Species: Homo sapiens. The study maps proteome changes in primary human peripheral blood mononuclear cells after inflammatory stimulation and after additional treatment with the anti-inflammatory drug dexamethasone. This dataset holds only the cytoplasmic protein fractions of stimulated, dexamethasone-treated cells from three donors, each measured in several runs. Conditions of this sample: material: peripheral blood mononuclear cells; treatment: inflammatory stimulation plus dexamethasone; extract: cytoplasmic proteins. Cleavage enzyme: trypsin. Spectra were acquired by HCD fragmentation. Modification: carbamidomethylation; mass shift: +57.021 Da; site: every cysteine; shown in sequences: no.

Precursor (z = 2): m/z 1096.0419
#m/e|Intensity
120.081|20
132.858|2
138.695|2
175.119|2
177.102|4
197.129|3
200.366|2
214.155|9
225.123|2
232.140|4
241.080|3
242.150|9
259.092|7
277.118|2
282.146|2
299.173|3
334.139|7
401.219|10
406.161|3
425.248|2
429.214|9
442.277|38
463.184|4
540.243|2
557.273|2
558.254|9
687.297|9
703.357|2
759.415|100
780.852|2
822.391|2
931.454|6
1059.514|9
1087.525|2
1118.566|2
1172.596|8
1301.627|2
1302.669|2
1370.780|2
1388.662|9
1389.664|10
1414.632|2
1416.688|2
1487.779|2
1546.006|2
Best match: QLGFEEVSELQGDPGYPLGR (high, 99%)
PTMs: none
Formula: C97H147N25O33
Precursor error: +4.5 ppm
Source protein: Integrin alpha-L (ITGAL, P20701)
Residues: 501-520
Precursor neutral mass: 2190.069 Da
Order not shown by the fragments: Q1-L2, F4-V7, G12-D13, P14-Y16, P17-L18
Ions assigned:
175.12 → y1
232.14 → y2
442.28 → y4
759.42 → y7
931.45 → y9
1059.51 → y10
1172.60 → y11
1301.63 → y12
1388.66 → y13
242.15 → b2
299.17 → b3
425.25 → y4-NH3
225.12 → b2-NH3
282.15 → b3-NH3
429.21 → b4-NH3
557.27 → b5-H2O
558.25 → b5-NH3
687.30 → b6-NH3
1414.63 → b13-H2O
214.16 → a2
1087.53 → prec-NH3^2
241.08 → int. EE-H2O
259.09 → int. EE
277.12 → int. FE
334.14 → int. GFE
406.16 → int. FEE
463.18 → int. GFEE
120.08 → immonium F
1389.66 → y13+i